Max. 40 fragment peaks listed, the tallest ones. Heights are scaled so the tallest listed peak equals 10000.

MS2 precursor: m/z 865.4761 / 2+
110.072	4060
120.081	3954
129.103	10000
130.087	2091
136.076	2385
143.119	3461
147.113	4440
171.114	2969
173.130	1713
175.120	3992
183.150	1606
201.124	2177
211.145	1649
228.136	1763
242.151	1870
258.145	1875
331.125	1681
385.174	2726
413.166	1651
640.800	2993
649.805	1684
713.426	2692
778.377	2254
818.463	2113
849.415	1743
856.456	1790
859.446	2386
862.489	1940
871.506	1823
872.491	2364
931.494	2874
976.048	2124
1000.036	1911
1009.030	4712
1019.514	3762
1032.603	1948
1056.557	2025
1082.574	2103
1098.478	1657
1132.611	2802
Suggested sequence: SAVMVVRDAEELALAR
Assignment confidence: 60%
Other contenders: none
Neutral mass: 1728.938 Da
Fragment assignments: y1 = 175.120, b3 = 258.145, prec-H2O++ = 856.456, y8 = 872.491

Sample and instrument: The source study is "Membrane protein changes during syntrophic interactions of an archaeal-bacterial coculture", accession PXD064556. The study's record names Nitratidesulfovibrio vulgaris str. Hildenborough and Methanococcus maripaludis S2. Experimental condition: material: whole cells; medium: CCMA medium, anaerobic, 37 °C; time: stationary phase. The protease here was trypsin. MS2 spectra: HCD, acquired on Orbitrap Exploris 480.